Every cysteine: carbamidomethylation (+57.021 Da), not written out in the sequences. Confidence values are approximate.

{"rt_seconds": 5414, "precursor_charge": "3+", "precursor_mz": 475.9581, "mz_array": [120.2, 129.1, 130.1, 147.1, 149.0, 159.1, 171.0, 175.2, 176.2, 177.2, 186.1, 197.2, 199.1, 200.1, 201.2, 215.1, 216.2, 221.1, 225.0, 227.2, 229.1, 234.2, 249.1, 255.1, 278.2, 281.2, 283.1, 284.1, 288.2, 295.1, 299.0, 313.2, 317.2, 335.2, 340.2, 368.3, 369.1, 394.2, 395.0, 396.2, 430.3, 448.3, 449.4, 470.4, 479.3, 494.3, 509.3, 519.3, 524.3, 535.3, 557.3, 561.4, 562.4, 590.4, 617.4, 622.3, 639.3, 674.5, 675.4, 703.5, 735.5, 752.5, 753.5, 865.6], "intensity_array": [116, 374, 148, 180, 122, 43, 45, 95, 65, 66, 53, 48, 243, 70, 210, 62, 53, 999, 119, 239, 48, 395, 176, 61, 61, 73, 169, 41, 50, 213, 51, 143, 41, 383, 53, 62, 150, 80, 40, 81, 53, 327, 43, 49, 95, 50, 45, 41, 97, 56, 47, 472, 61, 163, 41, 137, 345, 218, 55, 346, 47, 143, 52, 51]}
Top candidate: DLKPANILLLTSK
Match probability: 0.99
Mods: none
Monoisotopic mass: 1424.8603 Da
Precursor error: -5.5 ppm
Residues the ladder does not order: D1-L2, P4-N6
Peaks accounted for: y1-18 at 129.1, y1 at 147.1, a2 at 201.2, b2 at 229.1, y2 at 234.2, y5^2 at 281.2, y3-18 at 317.2, y3 at 335.2, b3-17 at 340.2, y4-18 at 430.3, y4 at 448.3, y4 iso1 at 449.4, y10^2 at 535.3, y5 at 561.4, y5 iso1 at 562.4, y11-18^2 at 590.4, b6-17 at 622.3, b6 at 639.3, y6 at 674.5, y6 iso1 at 675.4, b7 at 752.5, b7 iso1 at 753.5, b8 at 865.6

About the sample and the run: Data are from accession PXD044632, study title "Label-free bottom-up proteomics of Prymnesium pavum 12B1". organism=Prymnesium parvum. Sample conditions: strain: 12B1; material: lyophilized cell pellet; extract: tryptic peptides (urea/SDS lysate). Proteins were cut into peptides with trypsin. For these measurements the instrument was Orbitrap Fusion and fragmentation was done by HCD. Fragment masses are of low resolution, good to about 0.5 m/z.